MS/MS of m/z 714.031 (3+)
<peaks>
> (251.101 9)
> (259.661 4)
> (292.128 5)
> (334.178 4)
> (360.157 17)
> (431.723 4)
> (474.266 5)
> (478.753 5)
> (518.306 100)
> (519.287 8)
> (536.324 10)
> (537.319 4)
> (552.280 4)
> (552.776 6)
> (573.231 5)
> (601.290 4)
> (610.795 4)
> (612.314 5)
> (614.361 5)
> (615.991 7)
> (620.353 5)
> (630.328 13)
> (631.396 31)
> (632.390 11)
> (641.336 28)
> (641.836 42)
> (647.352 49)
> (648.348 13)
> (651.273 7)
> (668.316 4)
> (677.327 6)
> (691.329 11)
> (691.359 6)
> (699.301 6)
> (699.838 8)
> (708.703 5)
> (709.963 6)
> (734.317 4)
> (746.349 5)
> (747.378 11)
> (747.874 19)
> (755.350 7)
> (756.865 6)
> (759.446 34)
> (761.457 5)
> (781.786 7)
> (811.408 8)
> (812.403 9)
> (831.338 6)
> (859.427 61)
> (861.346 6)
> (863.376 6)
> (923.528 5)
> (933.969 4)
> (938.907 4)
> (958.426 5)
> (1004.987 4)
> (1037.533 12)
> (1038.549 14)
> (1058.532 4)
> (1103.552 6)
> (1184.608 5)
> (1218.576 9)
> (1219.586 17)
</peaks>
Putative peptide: KGGYLQPDPFDYQLPFVR
Posterior probability: 99%
Mods: none; Elemental formula: C102H146N24O27; Backbone bonds with an ion: 10 of 17; Precursor neutral mass: 2139.071 Da; Order taken from the database: K1-L5, P7-D8, P15-F16, V17-R18
Annotation: [(518.306, "y4"), (259.661, "y4++"), (631.396, "y5"), (759.446, "y6"), (1037.533, "y8"), (1184.608, "y9"), (641.336, "y10++"), (747.378, "y12++"), (811.408, "y13++"), (519.287, "b5"), (647.352, "b6"), (859.427, "b8"), (478.753, "b9++"), (1103.552, "b10"), (552.280, "b10++"), (1218.576, "b11"), (691.329, "b12++"), (755.350, "b13++"), (933.969, "b16++"), (614.361, "y5-NH3"), (630.328, "b6-NH3"), (601.290, "b11-NH3++"), (746.349, "b13-H2O++"), (292.128, "internal-YQ"), (334.178, "internal-GYL"), (360.157, "internal-DPF"), (651.273, "internal-PFDYQ"), (641.836, "y10++ iso1"), (747.874, "y12++ iso1")]

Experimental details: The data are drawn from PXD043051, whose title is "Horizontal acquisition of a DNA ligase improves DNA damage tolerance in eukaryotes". Sample species: Adineta vaga. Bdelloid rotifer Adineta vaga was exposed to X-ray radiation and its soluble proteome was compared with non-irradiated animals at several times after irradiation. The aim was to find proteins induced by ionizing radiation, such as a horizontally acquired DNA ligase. Recorded for this sample: material: whole animal soluble protein extract. Protein cleavage by trypsin. What were the spectra measured on? timsTOF Pro.